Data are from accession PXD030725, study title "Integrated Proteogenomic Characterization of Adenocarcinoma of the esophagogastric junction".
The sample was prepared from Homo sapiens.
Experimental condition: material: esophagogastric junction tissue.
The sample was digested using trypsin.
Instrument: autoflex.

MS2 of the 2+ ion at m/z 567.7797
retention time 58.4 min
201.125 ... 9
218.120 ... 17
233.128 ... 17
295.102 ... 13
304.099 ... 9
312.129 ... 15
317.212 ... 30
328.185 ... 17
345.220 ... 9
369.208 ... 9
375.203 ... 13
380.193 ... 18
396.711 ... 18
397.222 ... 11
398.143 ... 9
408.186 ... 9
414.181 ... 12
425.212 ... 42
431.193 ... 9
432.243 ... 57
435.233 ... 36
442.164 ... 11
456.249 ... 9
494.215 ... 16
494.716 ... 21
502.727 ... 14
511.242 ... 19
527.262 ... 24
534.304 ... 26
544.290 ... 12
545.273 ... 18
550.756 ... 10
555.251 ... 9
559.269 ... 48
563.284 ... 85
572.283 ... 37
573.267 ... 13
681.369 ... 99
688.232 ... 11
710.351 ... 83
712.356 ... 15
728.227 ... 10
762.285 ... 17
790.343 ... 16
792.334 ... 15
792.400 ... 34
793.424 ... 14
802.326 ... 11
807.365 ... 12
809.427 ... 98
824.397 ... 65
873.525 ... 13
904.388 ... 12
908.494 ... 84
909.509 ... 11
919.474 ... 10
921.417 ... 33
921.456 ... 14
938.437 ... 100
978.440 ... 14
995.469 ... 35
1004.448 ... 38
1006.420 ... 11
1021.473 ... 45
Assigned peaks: -
Suggested sequence: not identified
Precursor neutral mass: 1133.545 Da